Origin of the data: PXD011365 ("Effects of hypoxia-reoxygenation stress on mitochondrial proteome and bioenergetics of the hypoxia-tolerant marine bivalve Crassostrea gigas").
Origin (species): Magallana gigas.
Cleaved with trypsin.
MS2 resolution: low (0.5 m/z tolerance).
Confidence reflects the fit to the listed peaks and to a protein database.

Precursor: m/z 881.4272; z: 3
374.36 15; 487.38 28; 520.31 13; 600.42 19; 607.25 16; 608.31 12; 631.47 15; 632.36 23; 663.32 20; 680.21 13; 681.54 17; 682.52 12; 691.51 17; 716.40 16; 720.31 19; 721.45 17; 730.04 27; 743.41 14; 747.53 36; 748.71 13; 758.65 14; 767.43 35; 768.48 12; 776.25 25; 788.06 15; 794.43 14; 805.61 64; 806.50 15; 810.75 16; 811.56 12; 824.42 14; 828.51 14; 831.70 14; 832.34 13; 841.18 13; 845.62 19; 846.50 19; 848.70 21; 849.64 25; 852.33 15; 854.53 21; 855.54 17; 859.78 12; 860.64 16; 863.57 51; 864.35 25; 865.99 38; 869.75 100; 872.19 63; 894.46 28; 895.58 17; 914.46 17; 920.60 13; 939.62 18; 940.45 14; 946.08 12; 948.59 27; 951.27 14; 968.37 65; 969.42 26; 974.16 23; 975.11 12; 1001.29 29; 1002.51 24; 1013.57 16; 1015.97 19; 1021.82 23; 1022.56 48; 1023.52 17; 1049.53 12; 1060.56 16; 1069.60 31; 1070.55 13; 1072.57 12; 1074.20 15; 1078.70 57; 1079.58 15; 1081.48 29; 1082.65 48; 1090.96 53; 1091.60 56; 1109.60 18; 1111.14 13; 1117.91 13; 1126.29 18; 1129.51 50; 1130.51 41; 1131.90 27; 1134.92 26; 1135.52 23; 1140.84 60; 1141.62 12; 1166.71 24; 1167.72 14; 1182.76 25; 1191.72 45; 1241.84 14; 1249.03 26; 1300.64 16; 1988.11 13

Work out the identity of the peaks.
1140.84 y(21)++ | 1078.70 b(21)++ | 1090.96 y(20)++ | 1022.56 y(8)+ | 1191.72 b(23)++ | 865.99 b(18)-H2O++ | 747.53 y(6)+ | 767.43 b(8)+ or b(16)++ | 1069.60 b(21)-H2O++ | 487.38 y(4)+ | 894.46 y(7)+ | 948.59 b(19)++ | 730.04 b(15)-H2O++ | 1134.92 b(22)++ | 1182.76 b(23)-H2O++ | 1166.71 y(10)+ | 974.16 y(18)++ | 600.42 y(5)+ | 939.62 b(19)-H2O++ | 1126.29 b(22)-H2O++ | 1109.60 y(9)+ | 691.51 y(12)++ | 1023.52 y(8)+ M+1 | 895.58 y(7)+ M+1 | 810.75 b(17)++ | 374.36 y(3)+ | 631.47 b(13)++ | 1167.72 y(10)+ M+1 | 748.71 y(6)+ M+1

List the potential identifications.
- AAGYVSM[+15.9949]ANHGADTNGSQFFILLNK (0.99)

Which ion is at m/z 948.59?
The annotation at m/z 948.59 is b(19)++, which stands for the first 19 residues (AAGYVSMANHGADTNGSQF), charge 2+.

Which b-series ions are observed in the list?
b13, b17, b19, b21, b22 and b23.

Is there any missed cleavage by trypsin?
The peptide contains none.